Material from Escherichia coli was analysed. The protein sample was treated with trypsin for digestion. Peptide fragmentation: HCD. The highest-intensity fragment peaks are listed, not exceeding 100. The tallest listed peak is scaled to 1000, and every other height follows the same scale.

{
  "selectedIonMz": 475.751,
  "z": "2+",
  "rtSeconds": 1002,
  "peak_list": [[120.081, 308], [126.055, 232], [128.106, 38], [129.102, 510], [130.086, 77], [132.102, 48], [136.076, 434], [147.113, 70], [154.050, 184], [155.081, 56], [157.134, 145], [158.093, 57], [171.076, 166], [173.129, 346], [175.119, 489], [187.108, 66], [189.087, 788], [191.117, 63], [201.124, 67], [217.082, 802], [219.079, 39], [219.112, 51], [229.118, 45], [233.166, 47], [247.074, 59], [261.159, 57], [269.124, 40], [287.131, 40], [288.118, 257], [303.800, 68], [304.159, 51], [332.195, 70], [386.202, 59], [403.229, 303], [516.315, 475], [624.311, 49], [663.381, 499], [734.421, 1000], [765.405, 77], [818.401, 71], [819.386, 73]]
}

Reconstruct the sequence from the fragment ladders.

Precursor m/z 475.751 at 2+ works out to 949.487 Da neutral mass.

y series | from C-terminus | start H2O + H+ (19.018):
y1 175.119: +156.101 = R
y2 304.159: +129.040 = E
y3 403.229: +99.070 = V
y4 516.315: +113.086 = L/I
y5 663.381: +147.066 = F
y6 734.421: +71.040 = A
Spacing between the final y ion and MH+: 216.07 = a gap, perhaps D + T, or E + S

Stepping through the b ions from the N-terminus, beginning from a proton (1.007):
b2 217.082: +216.075 = a gap, perhaps D + T, or E + S
b3 288.118: +71.036 = A

Together the steps give [gap 216.075]AFLVER, with each open stretch written as its mass. Mass does not tell L from I, so L stands for either.

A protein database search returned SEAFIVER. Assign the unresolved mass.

- SE: calculated 216.075, observed 216.075
Calculated mass 949.487 Da; observed 949.487 Da.

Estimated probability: 99%
Interpreted peaks: 175.119 = y1, 304.159 = y2, 403.229 = y3, 516.315 = y4, 663.381 = y5, 332.195 = y5^2, 734.421 = y6, 217.082 = b2, 288.118 = b3, 158.093 = y1-NH3, 287.131 = y2-NH3, 386.202 = y3-NH3, 189.087 = a2, 191.117 = AF-CO internal, 201.124 = VE-CO internal, 219.112 = AF internal, 229.118 = VE internal, 233.166 = FI-CO internal, 261.159 = FI internal, 120.081 = F immonium